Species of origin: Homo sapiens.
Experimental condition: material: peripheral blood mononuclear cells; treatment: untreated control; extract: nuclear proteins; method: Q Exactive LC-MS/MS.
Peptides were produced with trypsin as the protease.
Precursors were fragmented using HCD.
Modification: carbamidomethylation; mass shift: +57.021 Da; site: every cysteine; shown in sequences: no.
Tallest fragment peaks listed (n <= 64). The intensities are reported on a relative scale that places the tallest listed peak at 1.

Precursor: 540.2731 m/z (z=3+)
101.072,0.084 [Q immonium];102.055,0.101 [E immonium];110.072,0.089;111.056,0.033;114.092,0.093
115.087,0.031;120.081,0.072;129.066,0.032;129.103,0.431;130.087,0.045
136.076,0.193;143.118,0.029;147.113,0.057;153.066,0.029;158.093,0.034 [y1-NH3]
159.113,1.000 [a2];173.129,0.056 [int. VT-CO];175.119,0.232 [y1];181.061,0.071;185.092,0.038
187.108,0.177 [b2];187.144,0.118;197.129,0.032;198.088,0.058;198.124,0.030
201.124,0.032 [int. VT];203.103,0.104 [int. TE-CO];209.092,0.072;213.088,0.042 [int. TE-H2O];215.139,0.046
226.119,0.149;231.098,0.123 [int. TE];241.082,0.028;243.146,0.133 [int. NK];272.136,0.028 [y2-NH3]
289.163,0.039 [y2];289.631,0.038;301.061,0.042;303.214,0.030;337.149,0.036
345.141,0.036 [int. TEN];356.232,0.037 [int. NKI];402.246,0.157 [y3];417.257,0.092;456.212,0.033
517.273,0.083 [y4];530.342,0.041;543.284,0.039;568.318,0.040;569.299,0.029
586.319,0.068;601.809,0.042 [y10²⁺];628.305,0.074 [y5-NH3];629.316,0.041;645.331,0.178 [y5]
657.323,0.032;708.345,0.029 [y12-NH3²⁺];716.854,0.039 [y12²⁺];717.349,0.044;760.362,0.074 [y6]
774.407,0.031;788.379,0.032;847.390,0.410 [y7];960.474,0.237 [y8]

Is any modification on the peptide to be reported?
Modifications to report: none.

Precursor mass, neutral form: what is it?
From (m/z − 1.00728) × 3 we get 1617.797 Da.

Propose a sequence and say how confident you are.
1. SVTENKISDQDLNR: firm, 99%